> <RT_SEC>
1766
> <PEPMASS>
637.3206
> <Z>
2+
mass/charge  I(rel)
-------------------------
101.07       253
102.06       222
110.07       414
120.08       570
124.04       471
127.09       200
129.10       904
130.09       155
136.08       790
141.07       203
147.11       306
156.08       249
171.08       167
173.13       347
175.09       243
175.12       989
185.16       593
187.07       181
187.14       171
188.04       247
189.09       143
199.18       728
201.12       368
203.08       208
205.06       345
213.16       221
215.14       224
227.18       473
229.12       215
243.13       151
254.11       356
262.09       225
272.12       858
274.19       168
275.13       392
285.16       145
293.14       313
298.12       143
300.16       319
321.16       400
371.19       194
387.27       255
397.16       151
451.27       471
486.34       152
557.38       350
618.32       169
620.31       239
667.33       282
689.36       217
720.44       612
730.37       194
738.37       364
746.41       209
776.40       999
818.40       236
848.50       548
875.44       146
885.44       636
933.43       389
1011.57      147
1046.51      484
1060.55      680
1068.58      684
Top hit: STTVFAFQVHH [secure, 98%]
Modifications: none | Chemical formula: C59H84N16O16 | Cleavages seen: 6 of 10 | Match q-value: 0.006 | Observed mass: 1272.627 Da | Peptide ends: one end was not made by the enzyme | Order not fixed by the main ion series: S1-T2, T3-V4, F7-V9
Fragment assignments: 101.07 imm Q; 110.07 imm H; 120.08 imm F; 156.08 y(1); 171.08 b(2)-H2O; 189.09 b(2); 272.12 b(3)-H2O; 275.13 y(2)-H2O; 293.14 y(2); 371.19 b(4)-H2O; 667.33 y(5); 738.37 y(6); 885.44 y(7)
Probable second peptide in the scan: GM[Oxidation]GYQYAVLVR, charge 2, m/z 636.82; its peaks: 175.12 y(1); 205.06 b(2); 262.09 b(3); 274.19 y(2); 387.27 y(3); 486.34 y(4); 557.38 y(5); 720.44 y(6); 848.50 y(7); 1068.58 y(9)

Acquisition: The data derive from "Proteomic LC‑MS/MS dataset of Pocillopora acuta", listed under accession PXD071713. Derived from Pocillopora acuta. Conditions of this sample: material: whole larvae (pool of 10); time: stage 4 settler. The protease used was trypsin. Instrument: Q Exactive HF, HCD.